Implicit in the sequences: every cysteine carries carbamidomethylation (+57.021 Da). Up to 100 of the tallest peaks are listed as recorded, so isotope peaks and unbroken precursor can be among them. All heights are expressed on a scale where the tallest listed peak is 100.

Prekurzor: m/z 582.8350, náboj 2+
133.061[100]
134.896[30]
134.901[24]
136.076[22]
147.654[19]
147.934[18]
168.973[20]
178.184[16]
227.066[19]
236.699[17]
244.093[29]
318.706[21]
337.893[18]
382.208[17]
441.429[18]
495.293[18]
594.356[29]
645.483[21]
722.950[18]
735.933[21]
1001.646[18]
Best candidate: NPLGLVPVLEN
Chance of being right: 0.90
Close rivals: nothing close
Mods: none
Elemental formula: C53H89N13O16
Monoisotopic mass: 1163.6550 Da
Cleavages seen: 4 of 10
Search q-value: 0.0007
Protein match: Glutathione S-transferase omega-1 (Gsto1, O09131)
Taxon: Mus musculus
Cleavage: one end was not made by the enzyme
Order not fixed by the main ion series: N1-G4, P7-E10
What each peak is: y1+ at 133.061, y2-H2O+ at 244.093, b4+ at 382.208, b5+ at 495.293, b6+ at 594.356

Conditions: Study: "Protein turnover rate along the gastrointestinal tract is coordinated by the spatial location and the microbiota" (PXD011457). Sample: Mus musculus. Experimental condition: treatment: germ-free. Proteins were digested with trypsin. Fragmented by HCD.